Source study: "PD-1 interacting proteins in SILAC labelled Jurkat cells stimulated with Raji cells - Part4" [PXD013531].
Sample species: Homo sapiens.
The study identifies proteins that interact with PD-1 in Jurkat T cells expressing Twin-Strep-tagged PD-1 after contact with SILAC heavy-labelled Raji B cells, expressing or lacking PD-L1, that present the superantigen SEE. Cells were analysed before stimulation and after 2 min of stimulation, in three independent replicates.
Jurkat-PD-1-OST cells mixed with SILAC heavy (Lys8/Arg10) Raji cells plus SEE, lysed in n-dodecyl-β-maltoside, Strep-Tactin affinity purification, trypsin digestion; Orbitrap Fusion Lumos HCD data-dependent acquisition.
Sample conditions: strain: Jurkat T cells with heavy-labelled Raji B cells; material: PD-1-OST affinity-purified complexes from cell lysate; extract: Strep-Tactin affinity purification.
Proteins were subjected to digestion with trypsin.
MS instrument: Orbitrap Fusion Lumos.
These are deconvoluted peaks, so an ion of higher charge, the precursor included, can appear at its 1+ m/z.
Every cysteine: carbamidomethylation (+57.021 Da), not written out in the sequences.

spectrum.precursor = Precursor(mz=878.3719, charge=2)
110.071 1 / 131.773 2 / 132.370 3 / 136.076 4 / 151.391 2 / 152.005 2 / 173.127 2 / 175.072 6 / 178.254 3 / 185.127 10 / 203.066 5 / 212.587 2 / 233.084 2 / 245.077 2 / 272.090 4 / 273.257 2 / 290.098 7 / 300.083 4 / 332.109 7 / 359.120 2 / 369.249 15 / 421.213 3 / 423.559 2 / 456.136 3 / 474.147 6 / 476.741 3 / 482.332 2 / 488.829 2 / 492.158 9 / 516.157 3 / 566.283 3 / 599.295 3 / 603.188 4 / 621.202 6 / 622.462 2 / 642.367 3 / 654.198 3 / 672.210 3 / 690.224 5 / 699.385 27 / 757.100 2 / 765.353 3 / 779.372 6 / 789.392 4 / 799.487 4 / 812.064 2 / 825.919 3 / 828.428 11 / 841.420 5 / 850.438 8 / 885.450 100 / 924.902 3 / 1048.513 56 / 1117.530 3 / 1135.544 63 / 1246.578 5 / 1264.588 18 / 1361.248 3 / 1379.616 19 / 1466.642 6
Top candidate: SSDSDESYGEGCIALR[Label:13C(6)15N(4)]
Estimated probability: 99%
Alternative assignments: nothing close
PTMs: a heavy SILAC label on R16; Molecular formula: C63[13C]6H108N16[15N]4O31S; Monoisotopic mass: 1754.7293 Da; Precursor mass error: -0.0 ppm; Bonds covered: 13 of 15; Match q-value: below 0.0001; From protein: Phosphatidylinositol 3,4,5-trisphosphate 5-phosphatase 1 (INPP5D, Q92835); Location: 808-823; Precursor neutral mass: 1754.729 Da
Peak assignments: 136.076 -> imm(Y) | 175.072 -> b2 | 185.127 -> y1 | 203.066 -> internal SD | 245.077 -> internal DE | 272.090 -> b3-H2O | 290.098 -> b3 | 332.109 -> internal SDE | 359.120 -> b4-H2O | 369.249 -> y3 | 474.147 -> b5-H2O | 482.332 -> y4 | 492.158 -> b5 | 603.188 -> b6-H2O | 621.202 -> b6 | 642.367 -> y5 | 690.224 -> b7-H2O | 699.385 -> y6 | 828.428 -> y7 | 885.450 -> y8 | 1048.513 -> y9 | 1117.530 -> y10-H2O | 1135.544 -> y10 | 1246.578 -> y11-H2O | 1264.588 -> y11 | 1379.616 -> y12 | 1466.642 -> y13